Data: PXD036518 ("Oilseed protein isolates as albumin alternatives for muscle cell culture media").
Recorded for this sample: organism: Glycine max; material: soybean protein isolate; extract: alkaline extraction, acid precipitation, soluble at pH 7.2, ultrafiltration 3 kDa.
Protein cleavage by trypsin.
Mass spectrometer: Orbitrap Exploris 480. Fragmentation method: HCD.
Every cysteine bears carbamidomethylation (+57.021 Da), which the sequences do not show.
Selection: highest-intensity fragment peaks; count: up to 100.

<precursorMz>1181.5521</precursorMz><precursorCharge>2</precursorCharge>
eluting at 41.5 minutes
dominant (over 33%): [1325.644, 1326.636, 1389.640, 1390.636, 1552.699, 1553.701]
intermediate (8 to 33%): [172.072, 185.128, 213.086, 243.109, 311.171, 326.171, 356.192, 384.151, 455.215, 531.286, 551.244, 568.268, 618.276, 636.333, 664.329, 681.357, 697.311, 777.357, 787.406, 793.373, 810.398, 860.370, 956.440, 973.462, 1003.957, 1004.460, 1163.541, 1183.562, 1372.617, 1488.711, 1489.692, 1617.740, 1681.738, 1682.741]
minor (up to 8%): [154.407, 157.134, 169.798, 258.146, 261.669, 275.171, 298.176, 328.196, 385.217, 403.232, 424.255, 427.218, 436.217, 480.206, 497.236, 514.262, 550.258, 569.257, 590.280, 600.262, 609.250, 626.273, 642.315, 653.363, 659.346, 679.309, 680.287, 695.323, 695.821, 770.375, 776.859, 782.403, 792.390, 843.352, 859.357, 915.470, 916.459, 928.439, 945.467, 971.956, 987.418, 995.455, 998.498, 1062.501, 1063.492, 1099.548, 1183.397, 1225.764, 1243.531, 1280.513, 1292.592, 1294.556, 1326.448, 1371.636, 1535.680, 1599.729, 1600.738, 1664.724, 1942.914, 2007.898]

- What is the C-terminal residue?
  Lysine, K.

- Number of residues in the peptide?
  Peptide length = 20 residues.

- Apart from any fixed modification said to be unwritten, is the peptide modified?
  Yes. Modification list: oxidation on M13.

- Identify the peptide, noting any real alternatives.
  LAGNPDIEYPETM(ox)QQQQQQK - 99%

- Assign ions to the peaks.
  157.134 a2, 172.072 internal-GN, 185.128 b2, 213.086 internal-PD, 243.109 internal-AGN, 258.146 y2-NH3, 275.171 y2, 326.171 internal-PDI, 328.196 a4, 356.192 b4, 384.151 internal-GNPD, 385.217 y3-H2O, 403.232 y3, 436.217 b5-NH3, 455.215 internal-PDIE, 514.262 y4-NH3, 531.286 y4, 550.258 b6-H2O, 551.244 b6-NH3, 568.268 b6, 618.276 internal-PDIEY, 642.315 y5-NH3, 653.363 a7, 659.346 y5, 664.329 b7-NH3, 681.357 b7, 695.323 y11^2, 695.821 y11^2 13C, 770.375 y6-NH3, 776.859 y12^2, 777.357 y12^2 13C, 782.403 a8, 787.406 y6, 792.390 b8-H2O, 793.373 b8-NH3, 810.398 b8, 915.470 y7, 945.467 a9, 956.440 b9-NH3, 971.956 y16-CH4SO^2, 973.462 b9, 995.455 y16-NH3^2, 998.498 y8-CH4SO, 1003.957 y16^2, 1004.460 y16^2 13C, 1062.501 y8, 1099.548 y9-CH4SO, 1163.541 y9, 1292.592 y10, 1325.644 y11-CH4SO, 1326.636 y11-CH4SO 13C, 1371.636 y11-H2O, 1372.617 y11-NH3, 1389.640 y11, 1390.636 y11 13C, 1488.711 y12-CH4SO, 1535.680 y12-NH3, 1552.699 y12, 1553.701 y12 13C, 1617.740 y13-CH4SO, 1664.724 y13-NH3, 1681.738 y13, 1682.741 y13 13C, 1942.914 y16-CH4SO

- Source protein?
  Glycinin G4 (GY4, P02858, Glycine max), residues 189 to 208.

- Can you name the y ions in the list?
  y2, y3, y4, y5, y6, y7, y8, y9, y10, y11, y12, y13 and y16.

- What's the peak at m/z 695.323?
  m/z 695.323 = y11^2; the last 11 residues (PETMQQQQQQK), charge 2+.